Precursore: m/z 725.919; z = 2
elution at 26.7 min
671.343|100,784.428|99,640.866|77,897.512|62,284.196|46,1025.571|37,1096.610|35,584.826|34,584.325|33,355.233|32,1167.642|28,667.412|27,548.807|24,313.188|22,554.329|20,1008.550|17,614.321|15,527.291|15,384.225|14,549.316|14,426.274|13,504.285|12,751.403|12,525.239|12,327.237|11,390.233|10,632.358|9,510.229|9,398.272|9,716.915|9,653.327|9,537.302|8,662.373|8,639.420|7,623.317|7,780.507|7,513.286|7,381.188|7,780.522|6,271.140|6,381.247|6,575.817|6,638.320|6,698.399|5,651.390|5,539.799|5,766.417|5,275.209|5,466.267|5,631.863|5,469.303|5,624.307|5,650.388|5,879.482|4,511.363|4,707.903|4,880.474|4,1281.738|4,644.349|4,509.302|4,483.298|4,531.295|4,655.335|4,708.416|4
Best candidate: GILAAQIIGSHDKK
Assignment confidence: 0.99
PTMs: none
Chemical formula: C64H111N19O19
Monoisotopic mass: 1449.8304 Da
Matched intensity: 85%
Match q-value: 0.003
Source protein: N5-carboxyaminoimidazole ribonucleotide mutase (purE, A0A444VWL5)
Protein positions: 123-136
Neutral mass: 1449.823 Da
Stretches of unproven order: G1-I2
Peak identities:
671.343|100 y6,784.428|99 y7,640.866|77 y12++,897.512|62 y8,284.196|46 b3,1025.571|37 y9,1096.610|35 y10,584.826|34 y11++ M+1,584.325|33 y11++,355.233|32 b4,1167.642|28 y11,667.412|27 b7,548.807|24 y10++,313.188|22 int. AQI,554.329|20 b6,1008.550|17 y9-NH3,614.321|15 y5,527.291|15 y4,384.225|14 int. LAAQ,549.316|14 ?,426.274|13 b5,504.285|12 y9-H2O++,751.403|12 ?,525.239|12 ?,327.237|11 a4,390.233|10 y3,632.358|9 y12-NH3++,510.229|9 ?,398.272|9 a5,716.915|9 p-H2O++,653.327|9 y6-H2O,537.302|8 b6-NH3,662.373|8 ?,639.420|7 a7,623.317|7 ?,780.507|7 ?,513.286|7 y9++,381.188|7 int. HDK,780.522|6 ?,271.140|6 int. AAQ,381.247|6 ?,575.817|6 y11-NH3++,638.320|6 ?,698.399|5 ?,651.390|5 ?,539.799|5 y10-H2O++,766.417|5 y7-H2O,275.209|5 y2,466.267|5 ?,631.863|5 y12-H2O++,469.303|5 ?,624.307|5 ?,650.388|5 b7-NH3,879.482|4 ?,511.363|4 ?,707.903|4 ?,880.474|4 ?,1281.738|4 ?,644.349|4 b13-NH3++,509.302|4 ?,483.298|4 ?,531.295|4 ?,655.335|4 ?,708.416|4 ?

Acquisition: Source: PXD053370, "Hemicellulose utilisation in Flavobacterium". Species of origin: Flavobacterium sp. F52. Whole-cell proteomics of Flavobacterium strains grown on xyloglucan versus glucose as sole carbon source to identify the machinery for xyloglucan utilisation. Triplicate cultures were compared by label-free quantification, revealing an induced polysaccharide utilisation locus (XyGUL). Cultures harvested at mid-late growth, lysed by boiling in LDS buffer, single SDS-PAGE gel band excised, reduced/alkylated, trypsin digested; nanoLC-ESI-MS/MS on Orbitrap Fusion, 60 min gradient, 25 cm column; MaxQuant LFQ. Digested with trypsin. The instrument in this experiment was Orbitrap Fusion.